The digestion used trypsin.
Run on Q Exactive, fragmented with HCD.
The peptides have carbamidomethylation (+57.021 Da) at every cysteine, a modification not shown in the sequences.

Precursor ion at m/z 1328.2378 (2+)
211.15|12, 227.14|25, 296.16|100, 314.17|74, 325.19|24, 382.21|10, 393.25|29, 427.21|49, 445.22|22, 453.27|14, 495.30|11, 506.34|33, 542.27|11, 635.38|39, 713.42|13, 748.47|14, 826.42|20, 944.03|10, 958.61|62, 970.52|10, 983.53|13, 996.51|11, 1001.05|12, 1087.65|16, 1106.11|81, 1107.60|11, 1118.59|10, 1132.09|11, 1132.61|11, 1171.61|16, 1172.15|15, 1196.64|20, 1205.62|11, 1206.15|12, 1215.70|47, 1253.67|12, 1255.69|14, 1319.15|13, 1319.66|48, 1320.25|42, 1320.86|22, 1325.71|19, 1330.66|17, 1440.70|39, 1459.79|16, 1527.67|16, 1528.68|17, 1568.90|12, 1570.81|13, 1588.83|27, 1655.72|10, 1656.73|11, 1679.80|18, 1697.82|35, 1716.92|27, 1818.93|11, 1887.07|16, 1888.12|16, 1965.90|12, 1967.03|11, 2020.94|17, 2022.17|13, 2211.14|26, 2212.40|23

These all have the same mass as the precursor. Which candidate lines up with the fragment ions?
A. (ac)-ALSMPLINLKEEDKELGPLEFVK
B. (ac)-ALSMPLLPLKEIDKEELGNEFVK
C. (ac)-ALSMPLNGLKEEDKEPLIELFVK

The answer is C, (ac)-ALSMPLNGLKEEDKEPLIELFVK. Matched b and y ions by option: 11 for A, 10 for B and 24 for C.

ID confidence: firm
Assignments:
- y3 +FVK, 393.25
- y4 +L, 506.34
- y5 +E, 635.38
- y6 +I, 748.47
- y8 +PL, 958.61
- y9 +E, 1087.65
- y12 +EDK, 1459.79
- y13 +E, 1588.83
- y14 +K, 1716.92
- y16 +GL, 1887.07
- y16^2, 944.03
- y17^2 +N, 1001.05
- y19^2 +PL, 1106.11
- y20^2 +M, 1171.61
- b2 +(ac)-AL, 227.14
- b3 +S, 314.17
- b4 +M, 445.22
- b5 +P, 542.27
- b8 +LNG, 826.42
- b11 +LKE, 1196.64
- b13 +ED, 1440.70
- b15 +KE, 1697.82
- b20^2, 1132.09
- b21^2 +F, 1205.62
- y13-H2O, 1570.81
- y21-H2O^2, 1206.15
- b3-H2O, 296.16
- b4-H2O, 427.21
- b15-H2O, 1679.80
- internal-PL, 211.15
- internal-PLN, 325.19
- internal-PLNG, 382.21
- internal-EPLI, 453.27
- internal-PLNGL, 495.30
- internal-PLIELF, 713.42